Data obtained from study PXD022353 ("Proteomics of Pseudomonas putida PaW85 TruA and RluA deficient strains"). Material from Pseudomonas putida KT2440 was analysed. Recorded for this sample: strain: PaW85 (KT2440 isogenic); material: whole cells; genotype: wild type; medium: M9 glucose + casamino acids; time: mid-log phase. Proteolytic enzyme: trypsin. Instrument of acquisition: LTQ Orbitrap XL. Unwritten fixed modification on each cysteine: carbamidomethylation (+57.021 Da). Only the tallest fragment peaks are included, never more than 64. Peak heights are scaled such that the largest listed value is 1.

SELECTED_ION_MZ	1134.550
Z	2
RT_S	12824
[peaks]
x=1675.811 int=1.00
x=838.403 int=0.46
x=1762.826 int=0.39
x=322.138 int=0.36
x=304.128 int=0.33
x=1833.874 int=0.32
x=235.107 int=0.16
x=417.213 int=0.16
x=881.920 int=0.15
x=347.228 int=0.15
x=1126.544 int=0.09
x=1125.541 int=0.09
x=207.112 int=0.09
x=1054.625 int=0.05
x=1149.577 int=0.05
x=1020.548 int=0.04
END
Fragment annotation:
ion	m/z
y3 +SIK	347.23
y8	1020.55
y9 +E	1149.58
y13	1675.81
y13^2	838.40
y14 +S	1762.83
y14^2	881.92
y15 +A	1833.87
b2 +AY	235.11
b3 +S	322.14
b3-H2O	304.13
b4-H2O	417.21
a2	207.11
parent-H2O^2	1125.54
Match: AYSIASPNWEEHLEFFSIK
Posterior probability: 90%
Formula: C107H150N24O31 | Calculated mass: 2267.0899 Da | Bond coverage: 8 of 18 | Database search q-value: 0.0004 | Protein: Ferredoxin--NADP reductase (fpr-I, Q88MD5) | Location: 53-71 | Organism: Pseudomonas putida | Measured neutral mass: 2267.085 Da | Stretches of unproven order: A1-Y2, P7-E10, H12-F16, S17-K19